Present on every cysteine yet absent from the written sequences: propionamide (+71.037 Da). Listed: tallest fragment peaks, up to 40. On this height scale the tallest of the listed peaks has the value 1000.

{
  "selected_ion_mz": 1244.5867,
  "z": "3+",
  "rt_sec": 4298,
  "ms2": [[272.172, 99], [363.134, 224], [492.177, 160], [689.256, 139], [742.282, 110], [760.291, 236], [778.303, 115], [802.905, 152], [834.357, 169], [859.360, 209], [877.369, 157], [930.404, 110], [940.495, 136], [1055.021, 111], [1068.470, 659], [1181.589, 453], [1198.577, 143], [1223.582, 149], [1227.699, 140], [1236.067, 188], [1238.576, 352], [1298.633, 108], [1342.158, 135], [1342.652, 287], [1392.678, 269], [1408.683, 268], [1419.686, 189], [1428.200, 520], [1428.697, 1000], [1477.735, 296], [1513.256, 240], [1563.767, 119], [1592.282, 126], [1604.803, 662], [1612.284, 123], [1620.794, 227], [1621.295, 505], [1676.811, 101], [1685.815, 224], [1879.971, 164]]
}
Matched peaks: y7 (834.357), y9 +PH (1068.470), y11 +GL (1238.576), y13 +GI (1408.683), y15 +PV (1604.803), y15²⁺ (802.905), y17 +FK (1879.971), y17²⁺ (940.495), y19²⁺ +ND (1055.021), y22²⁺ +TAD (1198.577), y24²⁺ +SL (1298.633), y25²⁺ +S (1342.158), y26²⁺ +T (1392.678), y27²⁺ +A (1428.200), y28²⁺ +V (1477.735), y29²⁺ +A (1513.256), y30²⁺ +T (1563.767), y31²⁺ +G (1592.282), y32²⁺ +G (1620.794), b4 (363.134), b5 +E (492.177), b9 (778.303), b10 +V (877.369), y27-NH3²⁺ (1419.686), y32-NH3²⁺ (1612.284), y33-NH3²⁺ (1676.811), b8-H2O (689.256), b9-H2O (760.291), b10-H2O (859.360), b11-H2O (930.404), y25²⁺ isotope (1342.652), y27²⁺ isotope (1428.697), y32²⁺ isotope (1621.295)
Likeliest peptide: TGGM[+15.9949]EGGTAVATSSLTADNDFKPVGIGLPHSENNQDK
Confidence: near certain, 99%
Modifications: oxidation on M4; Elemental formula: C155H247N45O60S; Calculated monoisotopic mass: 3730.7381 Da; Precursor mass error: +0.1 ppm; Intensity explained: 86%; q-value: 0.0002; Protein: YLP motif-containing protein 1 (YLPM1, P49750); Precursor neutral mass: 3730.738 Da

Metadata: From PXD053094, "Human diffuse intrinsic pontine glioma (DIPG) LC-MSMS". The biological source of the sample is Homo sapiens. Proteins were proteolysed with trypsin. Fragmentation: HCD; instrument: Q Exactive HF.